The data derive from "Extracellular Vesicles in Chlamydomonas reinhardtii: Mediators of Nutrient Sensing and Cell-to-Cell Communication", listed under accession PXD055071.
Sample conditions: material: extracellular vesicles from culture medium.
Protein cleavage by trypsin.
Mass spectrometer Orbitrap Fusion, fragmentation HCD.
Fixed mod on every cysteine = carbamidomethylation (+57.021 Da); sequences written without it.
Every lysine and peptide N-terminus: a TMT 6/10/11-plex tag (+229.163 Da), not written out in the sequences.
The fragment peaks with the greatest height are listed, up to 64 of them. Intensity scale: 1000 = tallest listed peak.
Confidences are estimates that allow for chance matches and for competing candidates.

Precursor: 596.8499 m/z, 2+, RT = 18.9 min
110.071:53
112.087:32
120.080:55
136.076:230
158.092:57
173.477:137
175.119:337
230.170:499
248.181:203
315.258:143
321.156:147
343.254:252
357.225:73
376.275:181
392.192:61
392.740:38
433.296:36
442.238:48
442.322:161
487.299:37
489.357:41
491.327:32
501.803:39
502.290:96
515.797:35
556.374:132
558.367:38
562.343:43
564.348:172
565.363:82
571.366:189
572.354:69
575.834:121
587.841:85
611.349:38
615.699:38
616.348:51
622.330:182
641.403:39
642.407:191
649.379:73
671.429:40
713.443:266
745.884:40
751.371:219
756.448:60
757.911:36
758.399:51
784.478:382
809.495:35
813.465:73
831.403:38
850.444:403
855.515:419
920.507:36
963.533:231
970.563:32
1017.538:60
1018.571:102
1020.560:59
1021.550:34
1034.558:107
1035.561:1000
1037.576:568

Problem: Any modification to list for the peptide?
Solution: No reportable modification.

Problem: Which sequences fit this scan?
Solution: LVEAAAAYR
Match confidence: 99%

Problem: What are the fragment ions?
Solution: 230.170 is whole tag, 855.515 is b7, 850.444 is y8, 784.478 is b6, 175.119 is y1, 713.443 is b5, 343.254 is b1, 136.076 is Y immonium, 751.371 is y7, 642.407 is b4, 571.366 is b3, 622.330 is y6, 442.322 is b2, 321.156 is y2-NH3, 315.258 is a1, 1018.571 is b8, 587.841 is prec-H2O^2, 392.192 is y3-NH3, 158.092 is y1-NH3, 112.087 is R-NH3 immonium

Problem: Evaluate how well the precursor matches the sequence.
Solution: Calculated m/z 596.8480 implies an error of +3.2 ppm.

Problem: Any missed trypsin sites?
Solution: Missed cleavages: none.

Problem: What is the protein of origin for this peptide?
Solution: Uncharacterized protein (CHLRE_06g278225v5, A0A2K3DP68), residues 248 to 256.